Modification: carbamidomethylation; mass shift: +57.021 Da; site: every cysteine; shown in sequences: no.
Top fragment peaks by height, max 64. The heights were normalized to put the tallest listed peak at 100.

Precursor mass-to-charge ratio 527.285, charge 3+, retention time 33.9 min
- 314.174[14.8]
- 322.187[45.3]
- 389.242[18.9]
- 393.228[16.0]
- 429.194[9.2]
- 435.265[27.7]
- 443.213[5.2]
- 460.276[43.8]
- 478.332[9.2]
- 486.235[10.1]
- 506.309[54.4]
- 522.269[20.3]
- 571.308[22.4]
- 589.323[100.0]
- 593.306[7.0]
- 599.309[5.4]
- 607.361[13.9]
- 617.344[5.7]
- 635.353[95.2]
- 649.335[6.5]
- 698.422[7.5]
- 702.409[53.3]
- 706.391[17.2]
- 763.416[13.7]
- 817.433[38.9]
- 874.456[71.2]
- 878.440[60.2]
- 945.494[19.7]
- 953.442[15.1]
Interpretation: IHALAEAGDIEALEK
How sure: 99%
Mods: none
Monoisotopic mass: 1578.8253 Da
Matched intensity: 86%
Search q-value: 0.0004
Neutral mass: 1578.833 Da
Residues the ladder does not order: I1-A3, L4-A5, L13-K15
Peak annotations:
y3	389.242
y4	460.276
y5	589.323
y6	702.409
y7	817.433
y8	874.456
y9	945.494
b3	322.187
b5	506.309
b6	635.353
b7	706.391
b8	763.416
b9	878.440
y5-H2O	571.308
b6-H2O	617.344
a6	607.361
internal LAE	314.174
internal HALA	393.228
internal EALE	443.213

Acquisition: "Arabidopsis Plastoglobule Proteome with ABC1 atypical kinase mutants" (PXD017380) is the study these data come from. The biological material was derived from Arabidopsis thaliana. Recorded for this sample: strain: Col-0; time: 2.5 weeks growth; medium: soil, 16 hour photoperiod. Proteins were proteolysed with trypsin. These spectra were measured on Q Exactive.